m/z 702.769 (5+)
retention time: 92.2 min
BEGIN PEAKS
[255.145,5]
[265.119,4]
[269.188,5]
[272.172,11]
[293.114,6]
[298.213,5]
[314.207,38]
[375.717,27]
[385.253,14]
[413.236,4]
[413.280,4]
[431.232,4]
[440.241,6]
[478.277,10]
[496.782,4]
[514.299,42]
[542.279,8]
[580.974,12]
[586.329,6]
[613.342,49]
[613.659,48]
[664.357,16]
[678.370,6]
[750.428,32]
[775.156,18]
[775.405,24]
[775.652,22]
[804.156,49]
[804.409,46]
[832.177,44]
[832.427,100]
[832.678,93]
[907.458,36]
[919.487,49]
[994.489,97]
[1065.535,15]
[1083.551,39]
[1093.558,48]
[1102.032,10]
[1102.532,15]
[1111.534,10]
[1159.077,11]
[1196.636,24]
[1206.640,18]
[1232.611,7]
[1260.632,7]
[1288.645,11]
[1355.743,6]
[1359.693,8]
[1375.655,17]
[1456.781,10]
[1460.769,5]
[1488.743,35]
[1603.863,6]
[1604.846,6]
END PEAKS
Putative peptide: AILDIERPDLMIYEPHFTYSLLEHVELPR
Posterior probability: 99%
Lower-ranked matches: none
PTMs: none; Theoretical neutral mass: 3508.8065 Da; Share of listed intensity explained: 24%; Bonds covered: 14 of 28; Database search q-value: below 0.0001; Protein match: Dematin (Dmtn, Q9WV69); Location: 52-80; Measured neutral mass: 3508.809 Da
Fragment ions:
272.17 y(2)
385.25 y(3)
514.30 y(4)
750.43 y(6)
375.72 y(6)^2
440.24 y(7)^2
496.78 y(8)^2
1355.74 y(11)
678.37 y(11)^2
1456.78 y(12)
1603.86 y(13)
580.97 y(14)^3
919.49 y(15)^2
1065.54 y(17)^2
298.21 b(3)
413.24 b(4)
255.15 y(2)-NH3
431.23 y(7)-H2O^2
314.21 internal SLL

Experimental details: The sample derives from Mus musculus. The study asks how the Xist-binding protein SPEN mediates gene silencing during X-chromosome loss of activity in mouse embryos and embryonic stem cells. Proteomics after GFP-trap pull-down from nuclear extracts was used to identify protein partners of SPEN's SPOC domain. The sample: material: nuclear extract; extract: GFP-trap immunoprecipitate. Peptides were generated by digestion with trypsin. Mass spectrometer: Q Exactive HF-X. Fragmentation method: HCD.